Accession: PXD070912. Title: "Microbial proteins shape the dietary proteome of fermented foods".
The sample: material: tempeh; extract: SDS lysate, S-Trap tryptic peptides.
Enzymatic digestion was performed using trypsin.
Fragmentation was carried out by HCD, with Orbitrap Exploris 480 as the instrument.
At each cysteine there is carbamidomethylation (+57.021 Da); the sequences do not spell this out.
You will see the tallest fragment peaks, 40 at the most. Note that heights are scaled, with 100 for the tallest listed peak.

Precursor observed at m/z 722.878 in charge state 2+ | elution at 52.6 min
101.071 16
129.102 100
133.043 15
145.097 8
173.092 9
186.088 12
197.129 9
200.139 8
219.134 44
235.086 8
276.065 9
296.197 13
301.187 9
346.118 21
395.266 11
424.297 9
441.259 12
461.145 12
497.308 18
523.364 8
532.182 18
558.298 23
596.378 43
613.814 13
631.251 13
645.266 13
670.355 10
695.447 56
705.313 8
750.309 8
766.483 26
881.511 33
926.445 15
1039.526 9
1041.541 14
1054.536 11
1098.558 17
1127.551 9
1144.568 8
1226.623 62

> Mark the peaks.
219.134 [y_2], 750.309 [y_7], 1144.568 [y_11], 173.092 [b_2], 301.187 [b_3], 497.308 [b_5], 596.378 [b_6], 695.447 [b_7], 766.483 [b_8], 881.511 [b_9], 441.259 [b_9(2+)], 1041.541 [b_10], 1098.558 [b_11], 1226.623 [b_12], 613.814 [b_12(2+)], 670.355 [b_13(2+)], 1127.551 [y_11-NH3], 145.097 [a_2], 186.088 [internal GQ], 197.129 [internal PV], 200.139 [internal AK], 276.065 [internal DC], 296.197 [internal PVV], 346.118 [internal CGQ], 395.266 [internal PVVV], 461.145 [internal DCGQ], 101.071 [immonium Q], 133.043 [immonium C(cam)]

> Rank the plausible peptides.
TAKPVVVADCGQLS - 99%

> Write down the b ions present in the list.
b2, b3, b5, b6, b7, b8, b9, b10, b11, b12 and b13.

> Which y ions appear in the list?
y2, y7 and y11.

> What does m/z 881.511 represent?
m/z 881.511 is due to b_9, that is, the first 9 residues (TAKPVVVAD), charge 1+.

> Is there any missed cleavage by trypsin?
No missed cleavages.